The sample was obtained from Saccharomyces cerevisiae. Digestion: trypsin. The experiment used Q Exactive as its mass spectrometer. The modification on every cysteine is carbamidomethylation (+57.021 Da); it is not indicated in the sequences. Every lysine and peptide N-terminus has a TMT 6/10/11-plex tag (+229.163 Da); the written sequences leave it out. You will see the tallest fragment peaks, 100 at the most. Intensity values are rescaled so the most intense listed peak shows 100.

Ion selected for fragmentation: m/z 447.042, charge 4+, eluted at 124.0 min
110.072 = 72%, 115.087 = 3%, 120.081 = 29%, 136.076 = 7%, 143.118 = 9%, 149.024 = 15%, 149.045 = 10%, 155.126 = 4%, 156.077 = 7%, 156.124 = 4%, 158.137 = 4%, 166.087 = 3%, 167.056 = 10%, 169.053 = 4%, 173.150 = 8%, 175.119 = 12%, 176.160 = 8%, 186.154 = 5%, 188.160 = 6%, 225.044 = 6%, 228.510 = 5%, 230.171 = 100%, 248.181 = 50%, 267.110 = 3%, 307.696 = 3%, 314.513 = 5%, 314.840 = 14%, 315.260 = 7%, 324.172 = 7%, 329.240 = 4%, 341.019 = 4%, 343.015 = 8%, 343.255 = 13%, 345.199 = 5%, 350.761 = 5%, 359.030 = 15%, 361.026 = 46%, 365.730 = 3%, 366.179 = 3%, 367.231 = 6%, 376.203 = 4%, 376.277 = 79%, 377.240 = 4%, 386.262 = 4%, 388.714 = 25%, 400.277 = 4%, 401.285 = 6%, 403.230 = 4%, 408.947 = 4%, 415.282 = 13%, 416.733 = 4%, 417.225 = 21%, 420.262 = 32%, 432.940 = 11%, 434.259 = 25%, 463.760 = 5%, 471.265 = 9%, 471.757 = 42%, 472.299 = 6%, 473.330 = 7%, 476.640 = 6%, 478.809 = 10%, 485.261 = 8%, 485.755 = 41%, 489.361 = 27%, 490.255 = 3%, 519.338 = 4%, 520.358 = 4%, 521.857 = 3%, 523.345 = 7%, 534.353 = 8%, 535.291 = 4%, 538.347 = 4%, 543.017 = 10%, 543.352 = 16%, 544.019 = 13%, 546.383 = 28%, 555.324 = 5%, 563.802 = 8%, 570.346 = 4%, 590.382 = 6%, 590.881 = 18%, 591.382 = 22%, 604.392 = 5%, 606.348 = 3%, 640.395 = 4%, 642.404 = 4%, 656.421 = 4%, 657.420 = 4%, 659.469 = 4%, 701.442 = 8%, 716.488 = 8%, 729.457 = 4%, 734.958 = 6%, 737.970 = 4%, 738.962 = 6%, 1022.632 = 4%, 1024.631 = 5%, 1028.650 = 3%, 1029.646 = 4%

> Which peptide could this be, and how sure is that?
{"IKEVRPDIK": 0.99}

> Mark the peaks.
230.171  whole tag
376.277  y1
489.361  y2
343.255  b1
415.282  b3²⁺
432.940  b7³⁺
478.809  y6²⁺
701.442  y4
534.353  b5-NH3²⁺
315.260  a1
604.392  y3
350.761  b2²⁺
640.395  b7-NH3²⁺

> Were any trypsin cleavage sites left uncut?
1 (after K2).

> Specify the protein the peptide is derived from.
Long-chain-fatty-acid--CoA ligase 1 (FAA1, P30624), residues 228 to 236; the same sequence is also encoded elsewhere (other genes: 1).